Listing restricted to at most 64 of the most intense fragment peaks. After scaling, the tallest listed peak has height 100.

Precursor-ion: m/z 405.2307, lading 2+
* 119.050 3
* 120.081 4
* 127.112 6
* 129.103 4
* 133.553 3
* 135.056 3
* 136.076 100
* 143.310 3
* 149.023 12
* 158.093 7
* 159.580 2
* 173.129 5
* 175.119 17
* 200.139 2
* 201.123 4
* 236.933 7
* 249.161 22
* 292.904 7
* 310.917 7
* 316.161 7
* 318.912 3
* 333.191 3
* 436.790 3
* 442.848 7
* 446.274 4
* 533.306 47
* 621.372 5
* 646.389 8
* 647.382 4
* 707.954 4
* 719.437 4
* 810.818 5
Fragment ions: 136.076 is immonium Y, 533.306 is y5, 249.161 is a2, 175.119 is y1, 646.389 is y6, 316.161 is y3-NH3, 158.093 is y1-NH3, 173.129 is int. LS-CO, 446.274 is y4, 201.123 is int. LS, 333.191 is y3
Match: YLSITGR - very strong, 98%
Molecular formula: C36H60N10O11 | Theoretical neutral mass: 808.4443 Da | Error: +3.1 ppm | Measured neutral mass: 808.447 Da | Residues whose order the peaks leave open: T5-G6

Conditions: The protease used was trypsin. MS/MS acquired on Q Exactive.